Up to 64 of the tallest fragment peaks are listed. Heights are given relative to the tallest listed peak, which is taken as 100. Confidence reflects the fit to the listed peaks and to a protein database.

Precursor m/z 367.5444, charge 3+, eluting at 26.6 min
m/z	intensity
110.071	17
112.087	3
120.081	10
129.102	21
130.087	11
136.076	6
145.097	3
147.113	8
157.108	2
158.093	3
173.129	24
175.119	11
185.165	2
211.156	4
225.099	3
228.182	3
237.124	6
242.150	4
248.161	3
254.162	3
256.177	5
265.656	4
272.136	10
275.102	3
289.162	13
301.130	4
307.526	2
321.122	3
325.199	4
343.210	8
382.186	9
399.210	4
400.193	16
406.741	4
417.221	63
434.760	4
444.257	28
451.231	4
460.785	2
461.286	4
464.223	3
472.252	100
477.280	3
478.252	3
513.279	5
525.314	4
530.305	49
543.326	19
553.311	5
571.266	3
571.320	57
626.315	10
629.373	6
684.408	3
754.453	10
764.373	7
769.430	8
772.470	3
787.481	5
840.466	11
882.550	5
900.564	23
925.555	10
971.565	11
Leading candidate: RVSEVLQNR
Posterior probability: 99%
Elemental formula: C45H81N17O15 | Error: +1.4 ppm | Share of listed intensity explained: 62% | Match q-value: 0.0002 | Protein match: Ectonucleoside triphosphate diphosphohydrolase 6 (ENTPD6, O75354) | Organism: Homo sapiens | Residues whose order the peaks leave open: R1-V2
Fragment annotation: immonium R-17 (112.09), b2-17(2+) (120.08), y1-18 (157.11), y1-17 (158.09), y1 (175.12), a2 (228.18), int. LQ (242.15), b2 (256.18), y4(2+) (265.66), y2-17 (272.14), y2 (289.16), b3-18 (325.20), b3 (343.21), y3-18 (399.21), y3-17 (400.19), y3 (417.22), a4 (444.26), b4 (472.25), y4-17 (513.28), y4 (530.31), a5 (543.33), b5-18 (553.31), b5 (571.32), y5 (629.37), b6 (684.41)

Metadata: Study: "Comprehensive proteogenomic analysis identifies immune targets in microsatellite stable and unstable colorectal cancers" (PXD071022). Derived from Homo sapiens. Sample details: material: primary tumor tissue (colon); clinical group: colorectal adenocarcinoma; extract: HLA class I peptides (W6/32 immunoprecipitation). No protease was used to prepare these peptides. Spectra from Orbitrap Ascend.